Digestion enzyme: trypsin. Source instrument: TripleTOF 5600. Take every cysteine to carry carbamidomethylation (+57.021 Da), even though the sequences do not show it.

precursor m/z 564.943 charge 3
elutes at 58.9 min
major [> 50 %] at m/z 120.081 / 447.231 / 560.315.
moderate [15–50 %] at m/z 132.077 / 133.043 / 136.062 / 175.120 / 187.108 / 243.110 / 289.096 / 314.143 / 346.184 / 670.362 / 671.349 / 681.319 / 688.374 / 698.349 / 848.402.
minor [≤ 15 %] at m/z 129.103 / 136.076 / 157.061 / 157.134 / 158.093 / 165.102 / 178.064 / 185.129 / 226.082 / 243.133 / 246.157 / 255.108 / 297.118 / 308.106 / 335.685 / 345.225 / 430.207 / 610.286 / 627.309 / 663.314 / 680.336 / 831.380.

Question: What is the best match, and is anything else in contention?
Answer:
- NQALEAAFCQLTGNR	near certain, 99%

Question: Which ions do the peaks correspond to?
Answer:
- 120.081: F immonium
- 447.231: y4
- 560.315: y5
- 243.110: b2
- 688.374: y6
- 346.184: y3
- 175.120: y1
- 314.143: b3
- 133.043: C(cam) immonium
- 671.349: y6-17
- 848.402: y7
- 289.096: internal-CQ
- 681.319: b7-17
- 698.349: b7
- 670.362: y6-18
- 627.309: b6
- 430.207: y4-17
- 226.082: b2-17
- 158.093: y1-17
- 297.118: b3-17
- 185.129: internal-AL
- 335.685: y6-18(2+)
- 243.133: internal-LE
- 831.380: y7-17
- 157.134: internal-AL-28
- 610.286: b6-17
- 308.106: internal-FC
- 680.336: b7-18